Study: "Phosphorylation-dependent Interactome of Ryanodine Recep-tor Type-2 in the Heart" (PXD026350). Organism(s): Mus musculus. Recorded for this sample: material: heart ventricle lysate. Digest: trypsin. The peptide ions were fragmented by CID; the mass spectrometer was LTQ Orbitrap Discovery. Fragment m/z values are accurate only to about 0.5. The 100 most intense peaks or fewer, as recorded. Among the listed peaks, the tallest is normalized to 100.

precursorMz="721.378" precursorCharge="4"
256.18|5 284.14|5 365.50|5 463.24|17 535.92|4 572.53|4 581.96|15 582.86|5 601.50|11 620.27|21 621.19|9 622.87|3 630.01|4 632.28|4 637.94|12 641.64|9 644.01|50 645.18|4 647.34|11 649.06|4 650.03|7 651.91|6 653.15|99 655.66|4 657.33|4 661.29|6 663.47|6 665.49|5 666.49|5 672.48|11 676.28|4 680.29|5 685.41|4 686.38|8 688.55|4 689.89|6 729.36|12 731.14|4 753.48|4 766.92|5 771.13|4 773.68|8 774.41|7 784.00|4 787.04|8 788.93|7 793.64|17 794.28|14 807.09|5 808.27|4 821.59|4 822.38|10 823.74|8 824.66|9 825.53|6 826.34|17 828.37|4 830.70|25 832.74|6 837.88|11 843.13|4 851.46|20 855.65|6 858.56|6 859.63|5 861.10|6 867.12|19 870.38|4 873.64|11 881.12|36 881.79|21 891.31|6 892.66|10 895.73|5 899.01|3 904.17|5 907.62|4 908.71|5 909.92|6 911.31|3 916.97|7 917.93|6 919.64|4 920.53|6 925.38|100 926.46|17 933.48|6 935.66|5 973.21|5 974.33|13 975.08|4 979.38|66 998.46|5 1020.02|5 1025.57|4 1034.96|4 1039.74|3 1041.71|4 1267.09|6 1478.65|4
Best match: [+57.0215]-LIPHNPNAGLSDLM[+15.9949]TNPVPVPEVQEK
How sure: very low, 25%
Next best: LIPH[+57.0215]NPNAGLSDLM[+15.9949]TNPVPVPEVQEK [very low, 5%]
The doubt is over which residue is modified.
Observed mass: 2881.483 Da
Ions assigned for the leading candidate: a2 (256.18), b2 (284.14), y8++ (463.24), b12++ (644.01), y6 or b6 (729.36), b15++ (824.66), b7-NH3 (826.34), y7 (828.37), y24+++ (867.12), b16++ (881.12), y8 (925.38), y8 isotope (926.46), b18++ (979.38)